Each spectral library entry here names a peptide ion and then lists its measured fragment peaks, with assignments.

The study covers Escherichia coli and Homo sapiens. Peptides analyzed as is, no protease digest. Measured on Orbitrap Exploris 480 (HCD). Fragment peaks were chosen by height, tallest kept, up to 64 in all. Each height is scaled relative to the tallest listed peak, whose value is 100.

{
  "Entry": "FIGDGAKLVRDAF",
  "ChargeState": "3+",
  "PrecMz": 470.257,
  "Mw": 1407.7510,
  "mass": [110.0712, 120.0808, 129.1023, 132.1021, 136.0757, 155.0707, 166.0862, 173.0557, 200.1391, 212.1030, 230.0773, 233.1649, 255.1098, 257.1632, 260.1966, 261.1596, 273.1198, 283.1040, 301.1146, 370.2451, 414.2001, 415.2466, 416.2408, 424.7538, 456.7472, 460.2683, 462.7300, 478.2722, 488.7830, 492.2674, 501.2729, 508.2509, 514.3007, 519.2742, 524.2835, 535.2925, 542.2940, 546.2959, 548.8088, 555.3229, 557.8160, 565.8025, 574.8068, 607.3201, 622.3470, 622.8404, 631.3488, 641.3652, 648.8680, 656.8897, 657.3890, 683.4200, 720.4040, 827.4070, 848.4973, 919.5298, 924.4575, 939.5283, 940.4927, 976.5550, 1037.5399, 1053.5704, 1148.6033, 1150.6155],
  "relInt": [1, 100, 42, 3, 2, 1, 6, 4, 2, 2, 10, 58, 5, 1, 4, 5, 6, 1, 6, 2, 2, 2, 2, 8, 5, 3, 7, 3, 21, 5, 5, 9, 2, 2, 2, 4, 5, 6, 2, 1, 2, 5, 72, 27, 2, 2, 27, 2, 2, 1, 2, 2, 47, 2, 22, 3, 5, 2, 3, 5, 4, 4, 3, 2],
  "ann": ["", "F immonium", "", "", "", "", "y1", "internal-GD", "internal-AK", "", "internal-GDG", "a2", "", "internal-GAK", "", "b2", "", "", "internal-GDGA", "internal-GAKL", "", "", "y7-NH3++", "y7++", "", "y8++", "", "", "y9++", "", "", "y4", "", "", "", "", "", "y10++", "", "", "", "y11-H2O++", "y11++", "y5", "b12++", "y12-NH3++", "y12++", "", "", "", "", "", "y6", "", "y7", "y8", "", "", "", "y9", "", "", "y11", ""]
}
Probability: 99%